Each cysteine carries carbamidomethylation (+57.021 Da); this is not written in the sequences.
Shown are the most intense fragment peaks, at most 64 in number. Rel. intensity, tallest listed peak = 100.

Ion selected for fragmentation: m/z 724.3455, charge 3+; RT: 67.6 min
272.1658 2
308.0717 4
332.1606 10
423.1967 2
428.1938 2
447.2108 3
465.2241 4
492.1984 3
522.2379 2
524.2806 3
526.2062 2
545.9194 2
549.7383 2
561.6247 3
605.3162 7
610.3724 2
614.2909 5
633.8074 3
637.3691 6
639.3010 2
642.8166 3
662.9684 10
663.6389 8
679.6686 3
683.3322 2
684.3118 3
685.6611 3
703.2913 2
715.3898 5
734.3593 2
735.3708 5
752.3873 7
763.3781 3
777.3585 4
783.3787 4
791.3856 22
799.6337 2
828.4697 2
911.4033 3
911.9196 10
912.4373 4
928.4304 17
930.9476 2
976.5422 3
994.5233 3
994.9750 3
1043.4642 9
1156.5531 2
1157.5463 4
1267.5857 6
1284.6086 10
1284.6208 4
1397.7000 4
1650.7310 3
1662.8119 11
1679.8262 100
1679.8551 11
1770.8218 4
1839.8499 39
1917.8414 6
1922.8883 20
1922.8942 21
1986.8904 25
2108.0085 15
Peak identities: 605.3162 -> y(4) | 734.3593 -> y(5) +E | 791.3856 -> y(6) +G | 928.4304 -> y(7) +H | 1043.4642 -> y(8) +D | 522.2379 -> y(8)++ | 1156.5531 -> y(9) +L | 1284.6086 -> y(10) +Q | 642.8166 -> y(10)++ | 1397.7000 -> y(11) +L | 763.3781 -> y(12)++ +Q | 1679.8262 -> y(14) +PG | 1839.8499 -> y(15) +C | 1986.8904 -> y(16) +M[+15.9949] | 662.9684 -> y(16)+++ | 332.1606 -> b(3) +AIM[+15.9949] | 492.1984 -> b(4) +C | 911.4033 -> y(7)-NH3 | 1267.5857 -> y(10)-NH3 | 633.8074 -> y(10)-H2O++ | 783.3787 -> y(13)-NH3++ | 1662.8119 -> y(14)-NH3 | 911.9196 -> y(15)-NH3++ | 1922.8942 -> y(16)-CH4SO | 428.1938 -> b(4)-CH4SO | 308.0717 -> int(M[+15.9949]C) | 423.1967 -> int(LDHG) | 524.2806 -> int(PGQLQ) | 637.3691 -> int(PGQLQL)
ID: AIM[+15.9949]CPGQLQLDHGEFWPR - 99%
Mods: oxidation on M3 | Mass error: +2.7 ppm | Bonds covered: 12 of 17 | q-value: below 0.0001 | Order not fixed by the main ion series: A1-I2, P5-G6, F15-R18

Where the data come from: The proteins were cleaved with trypsin. Instrument of acquisition: timsTOF Pro.